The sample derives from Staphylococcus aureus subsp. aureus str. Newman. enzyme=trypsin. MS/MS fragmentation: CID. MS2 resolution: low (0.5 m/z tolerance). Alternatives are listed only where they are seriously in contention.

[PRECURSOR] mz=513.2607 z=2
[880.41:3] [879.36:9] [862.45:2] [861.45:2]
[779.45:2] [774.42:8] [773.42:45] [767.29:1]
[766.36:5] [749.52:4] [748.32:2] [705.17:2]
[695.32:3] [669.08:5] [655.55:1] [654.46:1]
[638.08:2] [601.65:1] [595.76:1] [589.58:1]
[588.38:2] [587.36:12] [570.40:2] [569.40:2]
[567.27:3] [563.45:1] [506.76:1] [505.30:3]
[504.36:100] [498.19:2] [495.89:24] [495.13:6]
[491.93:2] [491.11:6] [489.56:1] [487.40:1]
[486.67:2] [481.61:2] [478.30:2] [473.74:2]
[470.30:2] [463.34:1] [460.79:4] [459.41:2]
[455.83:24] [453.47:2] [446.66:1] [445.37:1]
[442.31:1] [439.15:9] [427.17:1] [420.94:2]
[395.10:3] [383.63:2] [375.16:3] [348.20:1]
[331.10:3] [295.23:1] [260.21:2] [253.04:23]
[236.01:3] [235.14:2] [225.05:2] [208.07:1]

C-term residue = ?
The residue is lysine (K).

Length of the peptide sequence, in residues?
The peptide has 8 residues.

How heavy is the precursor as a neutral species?
Computed: 1024.507 Da. Method: (m/z − 1.00728) × 2.

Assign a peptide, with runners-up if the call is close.
- DHWQQALK [near certain]

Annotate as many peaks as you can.
504.36: precursor-H2O++, 773.42: y6, 455.83: y7++, 253.04: b2, 587.36: y5, 879.36: b7, 439.15: b3, 774.42: y6 13C, 766.36: b6, 567.27: b4, 331.10: y3, 695.32: b5, 880.41: b7 13C, 235.14: b2-H2O, 861.45: b7-H2O, 260.21: y2, 570.40: y5-NH3, 748.32: b6-H2O, 459.41: y4, 588.38: y5 13C, 767.29: b6 13C

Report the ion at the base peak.
Ion: precursor-H2O++. m/z: 504.36. Corresponds to the whole peptide after loss of water.

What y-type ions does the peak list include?
y2, y3, y4, y5, y6 and y7.